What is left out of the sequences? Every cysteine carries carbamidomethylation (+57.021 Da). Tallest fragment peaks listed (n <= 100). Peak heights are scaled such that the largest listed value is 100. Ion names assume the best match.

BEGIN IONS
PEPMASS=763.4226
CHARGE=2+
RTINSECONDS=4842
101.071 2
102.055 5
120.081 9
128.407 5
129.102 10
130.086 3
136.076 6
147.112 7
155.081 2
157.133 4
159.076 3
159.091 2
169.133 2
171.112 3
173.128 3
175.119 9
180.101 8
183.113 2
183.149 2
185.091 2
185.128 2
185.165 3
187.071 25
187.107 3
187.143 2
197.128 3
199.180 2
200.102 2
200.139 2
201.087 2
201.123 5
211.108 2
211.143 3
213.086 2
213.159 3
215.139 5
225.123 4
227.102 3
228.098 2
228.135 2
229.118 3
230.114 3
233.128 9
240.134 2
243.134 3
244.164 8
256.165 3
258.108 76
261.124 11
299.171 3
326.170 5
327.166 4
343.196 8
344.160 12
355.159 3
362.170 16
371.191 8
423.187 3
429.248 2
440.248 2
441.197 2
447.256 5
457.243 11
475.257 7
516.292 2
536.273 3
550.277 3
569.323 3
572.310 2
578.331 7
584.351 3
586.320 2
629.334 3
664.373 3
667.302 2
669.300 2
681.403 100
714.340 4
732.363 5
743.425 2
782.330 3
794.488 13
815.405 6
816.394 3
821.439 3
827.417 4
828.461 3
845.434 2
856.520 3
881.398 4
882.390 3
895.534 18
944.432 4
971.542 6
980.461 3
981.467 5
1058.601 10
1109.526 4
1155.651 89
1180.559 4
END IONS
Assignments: 175.119 y(1)+ | 584.351 y(5)+ | 681.403 y(6)+ | 794.488 y(7)+ | 895.534 y(8)+ | 1058.601 y(9)+ | 1155.651 y(10)+ | 578.331 y(10)++ | 187.071 b(2)+ | 258.108 b(3)+ | 371.191 b(4)+ | 845.434 b(8)+ | 664.373 y(6)-NH3+ | 569.323 y(10)-H2O++ | 714.340 b(7)-H2O+ | 159.076 a(2)+ | 230.114 a(3)+ | 343.196 a(4)+ | 157.133 int AL-CO | 169.133 int PV-CO | 183.149 int LP-CO | 185.128 int AL | 187.143 int TI-CO | 197.128 int PV | 201.087 int EA | 211.143 int LP | 215.139 int TI | 233.128 int PY-CO | 261.124 int PY | 344.160 int PYT-H2O | 362.170 int PYT | 475.257 int LPYT | 572.310 int PYTIP | 102.055 E immonium | 136.076 Y immonium
Peptide call: GEALPYTIPPVNVR, probability 0.99
PTMs: none
Calculated mass: 1524.8300 Da
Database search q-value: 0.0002
Source protein: Sulfate ABC transporter substrate-binding protein (Mp_4g19280, A0AAF6BBJ3)
Location: 357-370
Organism: Marchantia polymorpha
Measured neutral mass: 1524.831 Da
Residues the ladder does not order: G1-E2, P10-V13

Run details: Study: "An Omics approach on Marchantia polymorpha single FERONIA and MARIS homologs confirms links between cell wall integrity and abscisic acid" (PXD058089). The biological material was derived from Marchantia polymorpha. enzyme=trypsin. Spectra were acquired by HCD fragmentation; the instrument was Q Exactive Plus.